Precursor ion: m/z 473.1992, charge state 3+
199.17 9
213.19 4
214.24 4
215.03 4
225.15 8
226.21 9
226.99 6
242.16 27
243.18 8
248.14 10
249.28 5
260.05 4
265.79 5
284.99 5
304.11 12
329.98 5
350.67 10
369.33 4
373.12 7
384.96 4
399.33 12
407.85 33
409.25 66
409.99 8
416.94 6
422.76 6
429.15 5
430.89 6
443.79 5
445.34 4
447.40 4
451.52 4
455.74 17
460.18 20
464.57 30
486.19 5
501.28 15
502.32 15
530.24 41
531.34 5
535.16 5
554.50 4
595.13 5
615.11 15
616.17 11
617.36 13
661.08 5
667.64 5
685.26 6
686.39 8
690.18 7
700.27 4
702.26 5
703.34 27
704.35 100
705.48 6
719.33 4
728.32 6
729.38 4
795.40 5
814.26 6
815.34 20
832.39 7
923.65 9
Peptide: SC[+57.0215]THELC[+57.0215]PEER
Probability: 85%
Precursor mass error: -0.3 ppm
Matched intensity: 13%
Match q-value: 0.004
Measured neutral mass: 1416.576 Da
Order not fixed by the main ion series: S1-C2, T3-H4, P8-E9, E10-R11
Fragment matches:
m/z 304.11: y(2)+ +ER
m/z 530.24: y(4)+ +PE
m/z 690.18: y(5)+ +C[+57.0215]
m/z 248.14: b(2)+ +SC[+57.0215]
m/z 486.19: b(4)+ +TH
m/z 615.11: b(5)+ +E
m/z 728.32: b(6)+ +L
m/z 531.34: y(4)+ iso1

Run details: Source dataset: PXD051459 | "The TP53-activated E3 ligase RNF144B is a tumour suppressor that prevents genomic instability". Biological source: Mus musculus. Sample conditions: material: oncogene-expressing (E1A, HRas G12V) mouse embryonic fibroblasts; genotype: control shRNA (Renilla); medium: DMEM with 10% FBS. Protease used: trypsin. How were the spectra acquired? On Orbitrap Eclipse, using HCD. Fragment tolerance: 0.5 m/z.